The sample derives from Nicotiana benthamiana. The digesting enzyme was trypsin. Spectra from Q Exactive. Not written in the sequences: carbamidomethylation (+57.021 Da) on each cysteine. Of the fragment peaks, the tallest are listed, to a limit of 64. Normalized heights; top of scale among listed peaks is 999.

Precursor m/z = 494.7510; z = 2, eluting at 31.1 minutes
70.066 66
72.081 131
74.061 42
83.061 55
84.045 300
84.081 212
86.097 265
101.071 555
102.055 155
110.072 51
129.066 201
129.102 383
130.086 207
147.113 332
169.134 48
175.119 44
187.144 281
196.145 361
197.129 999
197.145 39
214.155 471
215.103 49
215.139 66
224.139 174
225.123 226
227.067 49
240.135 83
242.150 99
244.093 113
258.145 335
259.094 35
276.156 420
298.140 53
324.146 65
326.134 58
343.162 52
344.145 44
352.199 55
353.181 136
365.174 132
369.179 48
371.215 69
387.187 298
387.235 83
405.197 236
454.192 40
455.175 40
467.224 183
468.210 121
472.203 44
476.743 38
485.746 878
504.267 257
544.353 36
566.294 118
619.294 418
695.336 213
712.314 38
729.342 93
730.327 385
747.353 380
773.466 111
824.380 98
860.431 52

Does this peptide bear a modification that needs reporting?
Negative.

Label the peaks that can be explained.
y1 +K	147.113
y2 +E	276.156
y3 +E	405.197
y4 +V	504.267
y5 +D	619.294
y6 +Q	747.353
y7 +I	860.431
b2 +QI	242.150
y1-H2O	129.102
y1-NH3	130.086
y2-H2O	258.145
y3-H2O	387.187
y6-H2O	729.342
y6-NH3	730.327
y6-H2O(2+)	365.174
b2-H2O	224.139
b2-NH3	225.123
b3-H2O	352.199
b3-NH3	353.181
b4-H2O	467.224
b4-NH3	468.210
b5-H2O	566.294
b6-H2O	695.336
b7-H2O	824.380
a1	101.071
a2	214.155
precursor-H2O(2+)	485.746
DV internal	215.103
QD internal	244.093
EE internal	259.094
DVE-H2O internal	326.134
QDV internal	343.162
DVE internal	344.145
QDVE internal	472.203
immonium V	72.081
immonium E-H2O	84.045
immonium K-NH3	84.081
immonium L/I	86.097
immonium E	102.055

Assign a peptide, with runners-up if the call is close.
1) QIQDVEEK [0.99]